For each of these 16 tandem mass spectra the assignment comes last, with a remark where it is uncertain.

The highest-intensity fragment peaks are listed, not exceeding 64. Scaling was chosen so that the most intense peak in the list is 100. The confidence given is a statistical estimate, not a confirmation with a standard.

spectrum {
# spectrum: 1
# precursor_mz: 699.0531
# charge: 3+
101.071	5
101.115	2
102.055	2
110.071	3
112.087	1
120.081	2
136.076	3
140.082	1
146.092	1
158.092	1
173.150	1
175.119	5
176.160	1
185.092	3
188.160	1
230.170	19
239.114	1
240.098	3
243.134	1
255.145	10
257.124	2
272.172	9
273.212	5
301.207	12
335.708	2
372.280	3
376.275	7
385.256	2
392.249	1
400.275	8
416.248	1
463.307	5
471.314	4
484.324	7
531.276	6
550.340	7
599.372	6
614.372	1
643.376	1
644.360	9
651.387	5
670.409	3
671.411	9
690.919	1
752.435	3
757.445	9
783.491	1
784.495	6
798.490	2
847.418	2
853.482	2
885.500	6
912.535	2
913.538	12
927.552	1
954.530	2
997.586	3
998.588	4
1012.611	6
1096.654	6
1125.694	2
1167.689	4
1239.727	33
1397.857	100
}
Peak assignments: 376.275 y1, 463.307 y2, 550.340 y3, 651.387 y4, 752.435 y5, 853.482 y6, 954.530 y7, 416.248 b1, 531.276 b2, 644.360 b3, 757.445 b4, 885.500 b5, 101.071 immonium Q, 230.170 whole tag
Ranking: {"(tmt)-WN(deam)LLQQQTTTTSSK(tmt)": 0.99}

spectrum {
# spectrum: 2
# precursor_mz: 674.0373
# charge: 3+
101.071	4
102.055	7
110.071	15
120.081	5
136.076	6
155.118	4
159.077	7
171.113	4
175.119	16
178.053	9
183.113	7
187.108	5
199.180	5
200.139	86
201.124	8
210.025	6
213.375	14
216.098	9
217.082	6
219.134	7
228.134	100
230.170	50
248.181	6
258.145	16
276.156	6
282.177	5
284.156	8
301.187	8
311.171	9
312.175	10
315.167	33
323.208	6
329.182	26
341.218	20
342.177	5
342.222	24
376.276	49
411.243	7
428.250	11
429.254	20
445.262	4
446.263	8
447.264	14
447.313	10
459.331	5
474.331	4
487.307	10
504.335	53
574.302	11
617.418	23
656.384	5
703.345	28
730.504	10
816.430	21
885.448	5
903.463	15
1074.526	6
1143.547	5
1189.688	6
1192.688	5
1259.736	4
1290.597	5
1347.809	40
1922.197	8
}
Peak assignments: 376.276 y1, 504.335 y2, 617.418 y3, 730.504 y4, 445.262 b2, 574.302 b3, 703.345 b4, 816.430 b5, 903.463 b6, 1074.526 b8, 1290.597 b10, 487.307 y2-NH3, 885.448 b6-H2O, 1143.547 b9-H2O, 258.145 int(LSG), 101.071 immonium Q, 102.055 immonium E, 230.170 whole tag
Ranking: {"(tmt)-SQEELSGNSELIQK(tmt)": 0.99}

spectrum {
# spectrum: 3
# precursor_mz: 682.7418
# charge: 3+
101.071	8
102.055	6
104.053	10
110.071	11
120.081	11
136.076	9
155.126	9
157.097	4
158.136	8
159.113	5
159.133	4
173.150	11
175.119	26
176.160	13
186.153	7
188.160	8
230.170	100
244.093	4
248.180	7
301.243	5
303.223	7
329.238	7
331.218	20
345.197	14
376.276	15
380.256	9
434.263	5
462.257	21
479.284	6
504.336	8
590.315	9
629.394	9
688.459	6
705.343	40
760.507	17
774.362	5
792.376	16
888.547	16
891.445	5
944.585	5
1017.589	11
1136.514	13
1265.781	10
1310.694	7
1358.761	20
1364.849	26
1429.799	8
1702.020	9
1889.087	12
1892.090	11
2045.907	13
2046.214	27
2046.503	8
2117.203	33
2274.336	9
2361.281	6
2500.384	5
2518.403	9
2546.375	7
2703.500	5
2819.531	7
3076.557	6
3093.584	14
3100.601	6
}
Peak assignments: 376.276 y1, 504.336 y2, 688.459 y4, 1702.020 y11, 345.197 b1, 944.585 b4, 1358.761 b8, 1429.799 b9, 2046.214 prec, 101.071 immonium Q, 102.055 immonium E, 230.170 whole tag
Ranking: {"(tmt)-N(deam)K(tmt)LEGLEDALQK(tmt)": 0.60}

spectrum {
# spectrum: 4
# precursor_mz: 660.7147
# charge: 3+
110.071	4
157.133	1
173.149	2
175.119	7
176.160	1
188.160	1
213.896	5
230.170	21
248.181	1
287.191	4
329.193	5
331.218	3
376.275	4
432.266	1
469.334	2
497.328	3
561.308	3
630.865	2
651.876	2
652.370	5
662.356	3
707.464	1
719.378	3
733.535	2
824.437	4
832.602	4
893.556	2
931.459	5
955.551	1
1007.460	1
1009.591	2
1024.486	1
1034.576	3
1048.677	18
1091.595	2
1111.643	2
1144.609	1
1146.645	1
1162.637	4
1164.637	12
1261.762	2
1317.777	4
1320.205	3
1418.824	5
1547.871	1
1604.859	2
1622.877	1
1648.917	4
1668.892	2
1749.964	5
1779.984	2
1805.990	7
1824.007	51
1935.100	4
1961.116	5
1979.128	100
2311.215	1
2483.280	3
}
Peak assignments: 376.275 y1, 733.535 y2, 832.602 y3, 1048.677 y5, 1317.777 y8, 1418.824 y9, 1547.871 y10, 1648.917 y11, 331.218 b1, 432.266 b2, 561.308 b3, 662.356 b4, 719.378 b5, 931.459 b7, 1979.128 prec, 230.170 whole tag
Ranking: {"(tmt)-TTETGPDSEVK(tmt)K(tmt) with an M+1 precursor": 0.99}

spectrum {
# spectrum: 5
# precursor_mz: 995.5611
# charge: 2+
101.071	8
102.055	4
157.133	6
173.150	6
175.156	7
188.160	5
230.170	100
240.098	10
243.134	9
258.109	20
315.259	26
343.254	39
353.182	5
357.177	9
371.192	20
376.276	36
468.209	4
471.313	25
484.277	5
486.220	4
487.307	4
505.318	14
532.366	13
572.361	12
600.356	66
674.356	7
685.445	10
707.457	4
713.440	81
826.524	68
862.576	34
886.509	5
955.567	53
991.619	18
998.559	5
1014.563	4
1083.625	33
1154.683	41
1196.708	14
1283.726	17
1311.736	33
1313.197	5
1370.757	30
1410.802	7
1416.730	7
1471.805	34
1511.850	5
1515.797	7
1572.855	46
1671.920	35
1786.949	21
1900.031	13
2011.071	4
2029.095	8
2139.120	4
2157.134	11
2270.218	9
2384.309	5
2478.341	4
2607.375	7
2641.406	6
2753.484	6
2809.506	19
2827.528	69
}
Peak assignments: 376.276 y1, 532.366 y3, 674.356 b4, 886.509 b6, 1014.563 b7, 1515.797 b12, 101.071 immonium Q, 102.055 immonium E, 230.170 whole tag
Ranking: {"(tmt)-SEVELVQMVVDGVK(tmt)": 0.35}

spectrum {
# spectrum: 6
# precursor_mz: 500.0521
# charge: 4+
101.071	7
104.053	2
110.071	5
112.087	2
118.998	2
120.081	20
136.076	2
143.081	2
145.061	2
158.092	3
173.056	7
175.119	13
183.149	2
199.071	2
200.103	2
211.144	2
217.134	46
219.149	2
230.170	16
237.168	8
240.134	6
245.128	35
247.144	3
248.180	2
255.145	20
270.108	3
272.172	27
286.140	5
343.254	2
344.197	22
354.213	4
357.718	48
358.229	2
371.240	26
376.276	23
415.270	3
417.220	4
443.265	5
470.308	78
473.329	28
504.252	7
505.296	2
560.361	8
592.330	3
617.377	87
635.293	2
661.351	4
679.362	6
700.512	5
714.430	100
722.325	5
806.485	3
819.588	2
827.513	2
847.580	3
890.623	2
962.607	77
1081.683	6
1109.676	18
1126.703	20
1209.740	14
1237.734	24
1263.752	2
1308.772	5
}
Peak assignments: 376.276 y1, 473.329 y2, 237.168 y2^2+, 560.361 y3, 343.254 b1, 700.512 b2, 847.580 b3, 962.607 b4, 1109.676 b5, 1237.734 b6, 1308.772 b7, 272.172 y3-NH3^2+, 819.588 a3, 1081.683 a5, 1209.740 a6, 101.071 immonium Q, 120.081 immonium F, 230.170 whole tag
Ranking: {"(tmt)-LK(tmt)FDFQAQSPK(tmt) with an M+1 precursor": 0.99}

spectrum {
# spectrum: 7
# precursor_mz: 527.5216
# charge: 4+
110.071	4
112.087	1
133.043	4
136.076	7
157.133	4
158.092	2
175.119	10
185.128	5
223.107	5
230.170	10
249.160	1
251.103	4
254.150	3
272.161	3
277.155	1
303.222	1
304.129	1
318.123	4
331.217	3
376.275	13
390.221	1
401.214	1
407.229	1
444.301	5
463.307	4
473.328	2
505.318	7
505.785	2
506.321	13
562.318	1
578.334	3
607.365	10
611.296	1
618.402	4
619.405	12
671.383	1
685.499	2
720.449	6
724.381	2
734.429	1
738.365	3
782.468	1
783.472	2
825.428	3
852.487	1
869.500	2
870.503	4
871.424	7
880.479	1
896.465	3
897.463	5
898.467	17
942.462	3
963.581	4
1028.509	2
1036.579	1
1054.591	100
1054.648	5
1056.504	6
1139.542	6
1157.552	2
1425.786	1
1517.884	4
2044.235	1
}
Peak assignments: 376.275 y1, 463.307 y2, 578.334 y3, 738.365 y4, 562.318 b3, 871.424 b6, 942.462 b7, 1056.504 b8, 1157.552 b9, 1139.542 b9-H2O, 1028.509 a8, 110.071 immonium H, 133.043 immonium C(cam), 230.170 whole tag
Ranking: {"(tmt)-FNAHGDANTIVC(cam)N(deam)SK(tmt)": 0.90}

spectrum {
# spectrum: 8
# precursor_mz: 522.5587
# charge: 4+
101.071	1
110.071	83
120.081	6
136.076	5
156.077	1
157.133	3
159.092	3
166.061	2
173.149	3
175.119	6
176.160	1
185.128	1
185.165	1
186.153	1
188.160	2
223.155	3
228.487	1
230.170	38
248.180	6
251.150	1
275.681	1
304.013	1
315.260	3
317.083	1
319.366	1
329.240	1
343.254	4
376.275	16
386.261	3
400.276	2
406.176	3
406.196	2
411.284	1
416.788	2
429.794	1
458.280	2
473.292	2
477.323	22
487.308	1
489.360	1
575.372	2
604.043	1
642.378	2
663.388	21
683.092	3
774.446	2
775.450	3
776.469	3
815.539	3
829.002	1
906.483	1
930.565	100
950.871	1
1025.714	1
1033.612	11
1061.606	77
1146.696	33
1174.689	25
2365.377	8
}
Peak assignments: 376.275 y1, 477.323 y2, 663.388 y4, 776.469 y5, 343.254 b1, 458.280 b2, 815.539 b3, 930.565 b4, 1061.606 b5, 1174.689 b6, 315.260 a1, 1033.612 a5, 1146.696 a6, 157.133 int(IA-CO), 185.128 int(IA), 223.155 int(IH-CO), 251.150 int(IH), 473.292 int(DK(tmt)), 110.071 immonium H, 230.170 whole tag
Ranking: {"(tmt)-IDK(tmt)DMIHIADTK(tmt)": 0.99}

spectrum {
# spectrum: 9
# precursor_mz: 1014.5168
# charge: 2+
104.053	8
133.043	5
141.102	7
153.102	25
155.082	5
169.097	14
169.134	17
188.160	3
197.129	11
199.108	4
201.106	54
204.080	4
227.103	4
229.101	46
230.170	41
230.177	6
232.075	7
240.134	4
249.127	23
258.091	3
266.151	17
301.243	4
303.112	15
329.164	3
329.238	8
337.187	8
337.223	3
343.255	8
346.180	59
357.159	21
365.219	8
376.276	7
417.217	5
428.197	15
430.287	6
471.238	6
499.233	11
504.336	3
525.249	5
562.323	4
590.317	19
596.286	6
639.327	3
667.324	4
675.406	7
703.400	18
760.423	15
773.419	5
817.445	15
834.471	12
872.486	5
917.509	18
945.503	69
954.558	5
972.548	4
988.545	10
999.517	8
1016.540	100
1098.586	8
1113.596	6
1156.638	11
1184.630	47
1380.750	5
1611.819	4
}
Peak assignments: 249.127 y2, 346.180 y3, 417.217 y4, 343.255 b1, 430.287 b2, 590.317 b3, 703.400 b4, 760.423 b5, 817.445 b6, 945.503 b7, 1016.540 b8, 1113.596 b9, 1184.630 b10, 1380.750 b12, 1611.819 b14, 999.517 b8-NH3, 562.323 a3, 675.406 a4, 917.509 a7, 988.545 a8, 1156.638 a10, 141.102 int(AP-CO), 169.097 int(AP), 169.134 int(PV-CO), 197.129 int(PV), 201.106 int(PM-CO), 204.080 int(C(cam)A-CO), 229.101 int(PM), 232.075 int(C(cam)A), 240.134 int(APA), 266.151 int(PAP), 303.112 int(C(cam)AA), 337.187 int(APAP), 357.159 int(PVC(cam)), 365.219 int(PAPV), 428.197 int(APVC(cam)), 499.233 int(PVC(cam)AA), 525.249 int(PAPVC(cam)), 596.286 int(PAPVC(cam)A), 104.053 immonium M, 133.043 immonium C(cam), 230.170 whole tag
Ranking: {"(tmt)-LSC(cam)IGGQAPAPVC(cam)AAPMV": 0.99}

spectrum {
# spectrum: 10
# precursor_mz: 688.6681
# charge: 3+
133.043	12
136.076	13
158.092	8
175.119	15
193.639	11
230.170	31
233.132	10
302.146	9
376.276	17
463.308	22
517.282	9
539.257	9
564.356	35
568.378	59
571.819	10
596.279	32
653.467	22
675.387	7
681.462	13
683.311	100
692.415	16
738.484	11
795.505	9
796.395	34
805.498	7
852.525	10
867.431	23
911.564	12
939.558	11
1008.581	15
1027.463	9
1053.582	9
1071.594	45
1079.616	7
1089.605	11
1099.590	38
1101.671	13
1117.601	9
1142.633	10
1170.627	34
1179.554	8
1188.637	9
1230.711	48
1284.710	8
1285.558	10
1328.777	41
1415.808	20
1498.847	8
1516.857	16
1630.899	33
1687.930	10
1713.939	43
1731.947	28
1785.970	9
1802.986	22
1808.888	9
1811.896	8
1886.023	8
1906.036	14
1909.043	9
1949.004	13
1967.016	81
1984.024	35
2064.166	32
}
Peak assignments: 175.119 y1, 539.257 y5, 596.279 y6, 683.311 y7, 796.395 y8, 867.431 y9, 1027.463 y10, 1285.558 y14, 193.639 b1^2+, 158.092 y1-NH3, 302.146 y3-NH3, 568.378 b3-H3PO4, 681.462 b4-H3PO4, 738.484 b5-H3PO4, 795.505 b6-H3PO4, 852.525 b7-H3PO4, 939.558 b8-H3PO4, 1099.590 b9-H3PO4, 1179.554 b9-H2O, 1170.627 b10-H3PO4, 133.043 immonium C(cam), 136.076 immonium Y, 230.170 whole tag
Ranking: {"(tmt)-RIS(ph)IGGGSC(cam)AISGGYGSR": 0.80}

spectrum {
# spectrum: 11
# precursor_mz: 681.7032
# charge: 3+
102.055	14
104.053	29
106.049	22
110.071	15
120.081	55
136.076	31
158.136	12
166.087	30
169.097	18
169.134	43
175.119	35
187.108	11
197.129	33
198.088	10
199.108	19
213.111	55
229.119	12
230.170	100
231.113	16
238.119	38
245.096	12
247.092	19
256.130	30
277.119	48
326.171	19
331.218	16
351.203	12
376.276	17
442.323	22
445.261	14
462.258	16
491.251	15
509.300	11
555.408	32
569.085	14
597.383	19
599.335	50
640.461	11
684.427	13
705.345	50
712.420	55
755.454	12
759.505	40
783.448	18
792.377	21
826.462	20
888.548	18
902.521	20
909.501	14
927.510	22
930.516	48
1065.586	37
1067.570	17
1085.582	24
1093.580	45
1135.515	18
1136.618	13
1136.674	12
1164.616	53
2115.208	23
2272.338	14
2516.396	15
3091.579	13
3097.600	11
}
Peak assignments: 166.087 y1, 491.251 y4, 445.261 b3, 599.335 b5, 712.420 b6, 826.462 b7, 927.510 b8, 1085.582 b10, 277.119 y2-H2O, 909.501 b8-H2O, 1067.570 b10-H2O, 684.427 a6, 238.119 int(PAS-H2O), 256.130 int(PAS), 326.171 int(PVE), 102.055 immonium E, 120.081 immonium F, 230.170 whole tag
Ranking: {"(tmt)-ASGPGLNTTGVPASLPVEF": 0.90}

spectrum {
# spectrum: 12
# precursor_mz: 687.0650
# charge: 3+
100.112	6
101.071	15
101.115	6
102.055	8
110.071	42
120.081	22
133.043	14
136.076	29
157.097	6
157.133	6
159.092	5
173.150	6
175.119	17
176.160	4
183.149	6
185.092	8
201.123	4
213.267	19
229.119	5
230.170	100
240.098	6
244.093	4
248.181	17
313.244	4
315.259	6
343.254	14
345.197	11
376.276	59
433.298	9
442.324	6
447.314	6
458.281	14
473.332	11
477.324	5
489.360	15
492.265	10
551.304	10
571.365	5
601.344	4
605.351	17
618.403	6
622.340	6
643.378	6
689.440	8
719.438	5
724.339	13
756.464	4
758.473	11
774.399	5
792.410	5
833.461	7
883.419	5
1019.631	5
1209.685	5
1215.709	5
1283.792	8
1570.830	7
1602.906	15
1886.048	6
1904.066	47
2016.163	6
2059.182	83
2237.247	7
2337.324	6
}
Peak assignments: 376.276 y1, 489.360 y2, 618.403 y3, 689.440 y4, 343.254 b1, 458.281 b2, 1570.830 b12, 622.340 y9-H2O^2+, 833.461 b13-H2O^2+, 315.259 a1, 2059.182 prec, 102.055 immonium E, 230.170 whole tag
Ranking: {"(tmt)-IDALRDNETLAELK(tmt)": 0.90}

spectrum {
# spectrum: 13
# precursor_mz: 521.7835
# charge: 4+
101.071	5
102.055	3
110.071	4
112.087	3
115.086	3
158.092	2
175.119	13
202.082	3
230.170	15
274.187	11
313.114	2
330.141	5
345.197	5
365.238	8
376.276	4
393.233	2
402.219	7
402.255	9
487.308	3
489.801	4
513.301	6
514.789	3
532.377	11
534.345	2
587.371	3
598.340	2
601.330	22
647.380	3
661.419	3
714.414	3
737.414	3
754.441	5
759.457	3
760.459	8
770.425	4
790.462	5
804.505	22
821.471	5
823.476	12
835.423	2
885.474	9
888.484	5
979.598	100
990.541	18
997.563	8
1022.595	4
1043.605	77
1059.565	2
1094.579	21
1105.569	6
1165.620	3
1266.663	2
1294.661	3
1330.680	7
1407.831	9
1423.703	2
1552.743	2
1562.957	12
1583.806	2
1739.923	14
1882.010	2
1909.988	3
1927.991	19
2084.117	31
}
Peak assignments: 175.119 y1, 532.377 y2, 661.419 y3, 790.462 y4, 990.541 y6, 1105.569 y7, 1330.680 y9, 1739.923 y13, 345.197 b1, 402.219 b2, 598.340 b4, 754.441 b5, 1094.579 b8, 1165.620 b9, 1294.661 b10, 1423.703 b11, 1552.743 b12, 1909.988 b13, 158.092 y1-NH3, 737.414 b5-NH3, 1266.663 a10, 1882.010 a13, 2084.117 prec, 101.071 immonium Q, 102.055 immonium E, 112.087 immonium R-NH3, 230.170 whole tag
Ranking: {"(tmt)-DGPVRPQN(deam)AEEEK(tmt)R": 0.99}

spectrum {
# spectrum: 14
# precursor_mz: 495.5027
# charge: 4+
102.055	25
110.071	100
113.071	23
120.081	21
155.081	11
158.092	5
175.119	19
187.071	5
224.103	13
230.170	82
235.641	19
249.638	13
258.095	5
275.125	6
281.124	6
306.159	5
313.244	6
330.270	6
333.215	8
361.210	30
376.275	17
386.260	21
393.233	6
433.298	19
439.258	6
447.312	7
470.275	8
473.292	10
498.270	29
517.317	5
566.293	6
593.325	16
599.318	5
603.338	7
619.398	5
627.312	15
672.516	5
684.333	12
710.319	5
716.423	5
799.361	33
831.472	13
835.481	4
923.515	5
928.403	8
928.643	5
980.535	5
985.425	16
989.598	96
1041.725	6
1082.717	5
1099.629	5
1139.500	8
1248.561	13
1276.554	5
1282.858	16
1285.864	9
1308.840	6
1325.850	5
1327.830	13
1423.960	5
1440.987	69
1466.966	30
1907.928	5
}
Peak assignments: 175.119 y1, 306.159 y2, 275.125 y4^2+, 1099.629 b7, 158.092 y1-NH3, 330.270 a1, 102.055 immonium E, 230.170 whole tag
Ranking: {"(tmt)-KIEEVRDAMENEMR": 0.35, "K(tmt)IEEVRDAMENEMR": 0.15}
These differ only in where the modification sits.

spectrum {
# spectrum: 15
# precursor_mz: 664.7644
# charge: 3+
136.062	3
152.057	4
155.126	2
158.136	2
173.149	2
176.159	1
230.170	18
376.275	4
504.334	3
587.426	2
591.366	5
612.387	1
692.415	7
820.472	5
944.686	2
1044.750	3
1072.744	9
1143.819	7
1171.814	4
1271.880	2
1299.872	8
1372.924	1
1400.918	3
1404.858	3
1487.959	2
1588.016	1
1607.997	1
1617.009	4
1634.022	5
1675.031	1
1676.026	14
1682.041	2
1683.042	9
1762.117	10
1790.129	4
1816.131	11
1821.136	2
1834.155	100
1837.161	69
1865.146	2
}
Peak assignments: 376.275 y1, 504.334 y2, 591.366 y3, 692.415 y4, 820.472 y5, 1404.858 y8, 587.426 b1, 944.686 b2, 1072.744 b3, 1171.814 b4, 1299.872 b5, 1400.918 b6, 1487.959 b7, 1044.750 a3, 1143.819 a4, 1271.880 a5, 1372.924 a6, 230.170 whole tag
Ranking: {"(tmt)-K(tmt)K(tmt)QVQTSQK(tmt) with an M+1 precursor": 0.99}

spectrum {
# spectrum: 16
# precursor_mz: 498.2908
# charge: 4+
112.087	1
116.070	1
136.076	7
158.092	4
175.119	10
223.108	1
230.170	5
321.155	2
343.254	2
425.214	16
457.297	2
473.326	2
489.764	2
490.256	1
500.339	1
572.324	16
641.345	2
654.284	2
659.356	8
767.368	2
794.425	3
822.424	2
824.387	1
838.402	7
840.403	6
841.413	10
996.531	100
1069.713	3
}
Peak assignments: 473.326 y2, 1069.713 y6, 230.170 whole tag
Ranking: {"(tmt)-TEN(deam)STSAPAAK(tmt)PK(tmt)": 0.40}

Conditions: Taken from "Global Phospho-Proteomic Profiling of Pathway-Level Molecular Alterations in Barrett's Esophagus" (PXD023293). Source organism: Homo sapiens. Biopsies lysed in 8 M urea, homogenized, reduced/alkylated, trypsin digested, TMT-11plex labelled and pooled; offline reverse-phase fractionation (discovery cohort); TiO2 phosphopeptide enrichment; Easy nLC 1200 nanoflow LC on Q Exactive HF-X, HCD; MaxQuant search. Digestion: trypsin. Data acquired on Q Exactive HF-X. Processing: isotope clusters collapsed and converted to charge 1; other peaks left as measured.